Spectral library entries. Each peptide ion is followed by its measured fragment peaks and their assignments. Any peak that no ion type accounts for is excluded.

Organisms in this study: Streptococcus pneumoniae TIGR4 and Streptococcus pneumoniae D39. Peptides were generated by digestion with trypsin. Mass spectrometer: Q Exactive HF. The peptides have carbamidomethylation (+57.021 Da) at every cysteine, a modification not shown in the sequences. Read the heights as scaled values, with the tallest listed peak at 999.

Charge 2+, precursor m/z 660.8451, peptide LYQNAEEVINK
    1027.510	63 <y9-NH3>
    916.474	135 <y8>
    802.432	104 <y7>
    731.388	88 <y6>
    602.349	107 <y5>
    513.763	67 <y9-H2O++>
    473.310	161 <y4>
    444.172	123 <int(NAEE)>
    374.237	200 <y3>
    358.160	70 <int(EEV)>
    330.130	59 <int(AEE)>
    292.130	98 <int(YQ)>
    277.153	107 <b2>
    261.155	356 <y2>
    249.160	544 <a2>
    244.131	90 <y2-NH3>
    228.134	111 <int(IN)>
    147.113	152 <y1>
    136.077	923 <Y immonium>
    129.102	999 <y1-H2O>
    101.071	183 <Q immonium>
Estimated probability: 0.99